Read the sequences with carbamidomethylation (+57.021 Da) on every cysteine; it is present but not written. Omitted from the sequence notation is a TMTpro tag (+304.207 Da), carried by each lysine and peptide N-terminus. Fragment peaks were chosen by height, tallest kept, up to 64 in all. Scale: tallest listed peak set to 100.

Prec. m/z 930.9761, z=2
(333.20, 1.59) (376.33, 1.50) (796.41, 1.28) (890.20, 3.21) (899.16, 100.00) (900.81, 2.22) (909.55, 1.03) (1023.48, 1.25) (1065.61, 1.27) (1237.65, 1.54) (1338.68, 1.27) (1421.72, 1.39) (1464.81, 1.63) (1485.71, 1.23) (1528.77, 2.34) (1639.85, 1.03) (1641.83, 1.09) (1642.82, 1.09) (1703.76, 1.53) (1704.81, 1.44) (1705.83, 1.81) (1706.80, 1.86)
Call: AM(ox)TTLNIQYGDSAR
Certainty: 90%
Modifications: oxidation on M2 | Formula: C72[13C]7H130N20[15N]2O27S | Precursor error: +0.2 ppm | Taxon: Homo sapiens | Measured neutral mass: 1859.938 Da
Fragment annotation: 333.20 y3, 1065.61 b7, 1528.77 b11

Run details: Species sampled: Homo sapiens. Peptides were produced with trypsin as the protease. Spectra were acquired by CID fragmentation; the instrument was Orbitrap Eclipse. Expect fragment mass errors of up to 0.5 m/z.